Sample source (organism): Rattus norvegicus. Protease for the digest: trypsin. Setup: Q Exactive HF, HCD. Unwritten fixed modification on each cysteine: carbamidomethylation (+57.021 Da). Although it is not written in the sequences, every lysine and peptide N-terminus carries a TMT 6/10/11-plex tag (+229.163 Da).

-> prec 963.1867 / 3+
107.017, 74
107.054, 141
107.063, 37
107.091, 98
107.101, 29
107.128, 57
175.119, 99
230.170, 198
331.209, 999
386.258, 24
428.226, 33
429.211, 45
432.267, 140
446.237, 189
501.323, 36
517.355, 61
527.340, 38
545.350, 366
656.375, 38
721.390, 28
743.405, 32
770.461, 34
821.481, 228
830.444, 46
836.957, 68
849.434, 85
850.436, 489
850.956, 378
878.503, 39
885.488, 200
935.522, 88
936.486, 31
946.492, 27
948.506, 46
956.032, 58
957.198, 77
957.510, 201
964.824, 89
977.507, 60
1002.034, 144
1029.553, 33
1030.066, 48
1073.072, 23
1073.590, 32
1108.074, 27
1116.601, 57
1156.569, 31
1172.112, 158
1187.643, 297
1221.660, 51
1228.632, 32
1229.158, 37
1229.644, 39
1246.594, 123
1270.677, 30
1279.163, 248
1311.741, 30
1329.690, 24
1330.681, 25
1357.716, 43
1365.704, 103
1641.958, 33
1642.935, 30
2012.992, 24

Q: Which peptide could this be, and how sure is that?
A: TTLPQDCSNPKPIFSSPIN(deam)GVR [0.99]

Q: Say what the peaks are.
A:
175.119	y1
230.170	tag ion
331.209	y3
428.226	y4-H2O
429.211	y4-NH3
432.267	b2
446.237	y4
517.355	a3
527.340	b3-H2O
545.350	b3
656.375	y6
743.405	y7
770.461	b5
821.481	y13^2
830.444	y8
850.956	b11^2
878.503	y14^2
885.488	b6
956.032	b13^2
957.510	prec-NH3^3
977.507	y9
1002.034	y16^2
1029.553	b14^2
1073.072	b15^2
1108.074	b16-NH3^2
1116.601	b16^2
1172.112	y19^2
1187.643	y11
1221.660	b18^2
1246.594	b9
1279.163	b19^2
1641.958	y13

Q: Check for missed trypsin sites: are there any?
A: No missed cleavages.

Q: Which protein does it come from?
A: Beta-galactosidase (Glb1, A6I3N5), residues 421 to 442.